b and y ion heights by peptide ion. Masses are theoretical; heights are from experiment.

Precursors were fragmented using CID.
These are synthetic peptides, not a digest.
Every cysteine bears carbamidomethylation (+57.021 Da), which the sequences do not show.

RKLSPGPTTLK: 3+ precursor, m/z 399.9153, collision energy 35
143.1053 4 b2²⁺
147.1128 15 y1
181.1259 1 y3²⁺
231.6497 1 y4²⁺
243.1634 7 b4²⁺
260.1969 4 y2
280.1761 18 y5²⁺
285.2033 6 b2
291.6897 10 b5²⁺
320.2005 21 b6²⁺
357.2133 100 y7²⁺
361.2445 3 y3
368.7269 3 b7²⁺
398.2874 1 b3
400.7292 1 y8²⁺
419.2507 4 b8²⁺
457.2713 4 y9²⁺
462.2922 8 y4
469.7745 30 b9²⁺
485.3195 38 b4
521.3188 2 y10²⁺
526.3166 37 b10²⁺
559.3450 35 y5
582.3722 2 b5
616.3665 27 y6
639.3937 9 b6
713.4192 16 y7
736.4464 1 b7
800.4512 1 y8
837.4941 1 b8
913.5353 1 y9
938.5418 1 b9

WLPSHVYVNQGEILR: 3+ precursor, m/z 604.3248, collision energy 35
175.1190 1 y1
201.1472 1 y3²⁺
288.2030 2 y2
294.1792 1 y5²⁺
300.1707 10 b2
311.1608 1 b5²⁺
358.2085 1 y6²⁺
360.6950 1 b6²⁺
397.2234 1 b3
401.2871 3 y3
415.2299 3 y7²⁺
442.2267 2 b7²⁺
464.7642 2 y8²⁺
484.2554 2 b4
491.7609 5 b8²⁺
530.3297 4 y4
548.7823 4 b9²⁺
587.3511 17 y5
595.8300 17 y10²⁺
612.8116 3 b10²⁺
621.3143 1 b5
641.3224 1 b11²⁺
664.3595 1 y11²⁺
705.8437 3 b12²⁺
715.4097 4 y6
720.3828 2 b6
756.4019 100 y13²⁺
762.3857 2 b13²⁺
812.9439 2 y14²⁺
818.9277 2 b14²⁺
829.4526 4 y7
883.4461 2 b7
928.5211 2 y8
982.5145 3 b8
1091.5844 1 y9
1096.5575 1 b9
1190.6528 1 y10
1224.6160 1 b10
1281.6375 1 b11
1410.6801 1 b12

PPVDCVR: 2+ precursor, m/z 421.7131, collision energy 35
175.1190 10 y1
195.1128 4 b2
274.1874 1 y2
275.1261 3 y4²⁺
373.1867 100 y6²⁺
409.2082 28 b4
434.2180 13 y3
549.2449 20 y4
569.2388 2 b5
648.3134 18 y5
668.3073 7 b6
745.3661 40 y6

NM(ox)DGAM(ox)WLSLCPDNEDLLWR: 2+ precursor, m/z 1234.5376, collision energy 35
361.1983 2 y2
377.1125 1 b3
434.1340 1 b4
474.2823 5 y3
505.1711 2 b5
587.3664 7 y4
652.2065 3 b6
659.2982 1 y10²⁺
702.3933 8 y5
759.3563 2 y12²⁺
831.4359 8 y6
838.2858 3 b7
945.4789 13 y7
951.3699 12 b8
982.4557 4 y15²⁺
1038.4020 5 b9
1060.5059 9 y8
1151.4860 18 b10
1157.5586 100 y9
1177.5161 4 y19²⁺
1311.5166 14 b11
1317.5892 64 y10
1408.5695 1 b12
1430.6732 20 y11
1517.7053 67 y12
1523.5963 4 b13
1630.7894 12 y13
1637.6393 3 b14
1766.6819 3 b15
1816.8687 10 y14
1881.7089 4 b16
1963.9041 4 y15
1994.7928 2 b17

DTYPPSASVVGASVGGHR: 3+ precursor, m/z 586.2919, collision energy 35
175.1190 1 y1
185.1033 1 y3²⁺
213.6140 1 y4²⁺
217.0819 2 b2
263.1483 1 y5²⁺
312.1779 1 y2
342.1828 1 y7²⁺
369.1993 1 y3
380.1452 2 b3
420.2278 1 y9²⁺
426.2208 1 y4
477.1980 1 b4
513.2780 1 y11²⁺
525.2892 1 y5
548.7965 1 y12²⁺
592.3126 1 y13²⁺
612.3212 1 y6
640.8389 7 y14²⁺
661.2828 1 b6
683.3583 1 y7
689.3653 100 y15²⁺
732.3199 1 b7
740.3798 1 y8
770.8970 29 y16²⁺
791.8784 1 b17²⁺
819.3519 1 b8
839.4482 1 y9
918.4203 1 b9
938.5167 1 y10
1017.4888 1 b10
1025.5487 1 y11
1074.5103 1 b11
1145.5474 1 b12

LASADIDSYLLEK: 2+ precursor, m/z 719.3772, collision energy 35
272.1605 6 b3
276.1554 7 y2
343.1976 4 b4
389.2395 16 y3
434.2266 1 y7²⁺
458.2245 14 b5
490.7686 1 y8²⁺
502.3235 19 y4
548.2820 1 y9²⁺
571.3086 20 b6
583.8006 2 y10²⁺
627.3167 44 y11²⁺
662.8352 11 y12²⁺
665.3868 12 y5
686.3356 12 b7
752.4189 27 y6
773.3676 3 b8
867.4458 100 y7
936.4309 6 b9
980.5299 50 y8
1049.5150 9 b10
1095.5569 68 y9
1162.5990 7 b11
1166.5940 20 y10
1253.6260 60 y11
1291.6416 6 b12
1324.6631 4 y12

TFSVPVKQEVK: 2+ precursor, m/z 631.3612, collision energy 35
246.1812 8 y2
249.1234 12 b2
316.1923 1 y5²⁺
336.1554 6 b3
375.2238 1 y3
414.2529 14 y7²⁺
435.2238 1 b4
463.7871 4 y8²⁺
503.2824 3 y4
507.3031 14 y9²⁺
508.7742 1 b9²⁺
532.2766 1 b5
558.3084 1 b10²⁺
580.8373 2 y10²⁺
631.3774 1 y5
730.4457 2 y6
759.4399 1 b7
827.4985 100 y7
887.4985 1 b8
926.5670 5 y8
1013.5990 19 y9
1016.5411 21 b9
1115.6095 7 b10
1160.6674 1 y10

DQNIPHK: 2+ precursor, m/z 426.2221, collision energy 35
147.1128 21 y1
244.0928 43 b2
284.1717 8 y2
304.6794 24 y5²⁺
353.1694 13 b6²⁺
358.1357 37 b3
368.7086 55 y6²⁺
381.2245 100 y3
471.2198 45 b4
494.3085 32 y4
608.3515 59 y5
705.3315 37 b6
736.4100 1 y6